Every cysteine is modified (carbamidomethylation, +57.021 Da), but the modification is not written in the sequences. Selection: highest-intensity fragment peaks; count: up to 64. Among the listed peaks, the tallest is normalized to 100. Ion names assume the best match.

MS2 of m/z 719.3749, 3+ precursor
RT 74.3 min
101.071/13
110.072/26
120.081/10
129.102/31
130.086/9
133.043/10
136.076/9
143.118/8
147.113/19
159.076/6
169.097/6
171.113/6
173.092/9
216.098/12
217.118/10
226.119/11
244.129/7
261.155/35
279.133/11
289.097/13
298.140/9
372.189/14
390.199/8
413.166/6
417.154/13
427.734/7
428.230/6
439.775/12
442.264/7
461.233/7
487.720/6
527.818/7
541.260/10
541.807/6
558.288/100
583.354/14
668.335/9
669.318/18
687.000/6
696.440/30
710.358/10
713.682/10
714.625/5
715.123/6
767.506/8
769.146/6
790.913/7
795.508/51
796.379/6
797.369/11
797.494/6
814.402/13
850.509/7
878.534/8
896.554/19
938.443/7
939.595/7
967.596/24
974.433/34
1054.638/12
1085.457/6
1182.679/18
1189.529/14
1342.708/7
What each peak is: 147.113 y1 | 261.155 y2 | 390.199 y3 | 461.233 y4 | 558.288 y5 | 814.402 y7 | 974.433 y8 | 487.720 y8++ | 1189.529 y10 | 583.354 b5 | 696.440 b6 | 795.508 b7 | 896.554 b8 | 967.596 b9 | 1054.638 b10 | 527.818 b10++ | 1182.679 b11 | 1342.708 b12 | 129.102 y1-H2O | 130.086 y1-NH3 | 244.129 y2-NH3 | 372.189 y3-H2O | 541.260 y5-NH3 | 668.335 y6-H2O | 669.318 y6-NH3 | 797.369 y7-NH3 | 1085.457 y9-NH3 | 878.534 b8-H2O | 439.775 b8-H2O++ | 790.913 b14-H2O++ | 939.595 a9 | 159.076 internal-AS | 169.097 internal-PA | 173.092 internal-TA | 216.098 internal-SQ | 226.119 internal-QP | 289.097 internal-QC | 298.140 internal-PAE | 417.154 internal-QCQ | 101.071 immonium Q | 133.043 immonium C(cam)
Assignment: LERALLVTASQCQQPAENK
Conf.: very high
Error: -1.2 ppm
Intensity explained: 78%
Backbone bonds with an ion: 13 of 18
Residues the ladder does not order: L1-L5

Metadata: Sampled organism(s): Homo sapiens. The peptides come from proteins digested with trypsin. Note that fragmentation was by HCD.